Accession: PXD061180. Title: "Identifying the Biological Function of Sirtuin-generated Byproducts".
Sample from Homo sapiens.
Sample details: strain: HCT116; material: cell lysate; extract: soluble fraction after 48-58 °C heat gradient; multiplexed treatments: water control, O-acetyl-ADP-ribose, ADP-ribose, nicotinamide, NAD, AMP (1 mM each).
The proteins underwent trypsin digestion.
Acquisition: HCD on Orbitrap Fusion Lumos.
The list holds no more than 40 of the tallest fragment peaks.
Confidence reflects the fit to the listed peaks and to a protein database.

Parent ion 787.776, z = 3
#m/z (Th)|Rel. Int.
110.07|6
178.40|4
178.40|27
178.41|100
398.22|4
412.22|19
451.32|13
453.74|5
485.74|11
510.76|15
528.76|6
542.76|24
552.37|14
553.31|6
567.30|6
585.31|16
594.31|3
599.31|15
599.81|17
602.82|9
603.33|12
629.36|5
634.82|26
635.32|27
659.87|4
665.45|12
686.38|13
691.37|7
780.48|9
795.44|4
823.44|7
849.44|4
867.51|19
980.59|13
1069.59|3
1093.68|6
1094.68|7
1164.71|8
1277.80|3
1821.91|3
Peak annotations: 451.32 is y1 +K[+304.2071], 552.37 is y2 +T, 665.45 is y3 +L, 780.48 is y4 +D, 867.51 is y5 +S, 980.59 is y6 +L, 1093.68 is y7 +L, 1164.71 is y8 +A, 1277.80 is y9 +I, 629.36 is b4, 686.38 is b5 +G, 823.44 is b6 +H, 412.22 is b6 2+, 485.74 is b7 2+ +M[+15.9949], 542.76 is b8 2+ +N, 599.31 is b9 2+ +I, 634.82 is b10 2+ +A, 691.37 is b11 2+ +L, 795.44 is a6, 110.07 is imm. H, 599.81 is b9 2+ 13C, 635.32 is b10 2+ 13C, 1094.68 is y7 13C
Match: [+304.2071]-N[-17.0265]GGLGHM[+15.9949]NIALLSDLTK[+304.2071]
Assignment confidence: 0.70
Precursor neutral mass: 2360.306 Da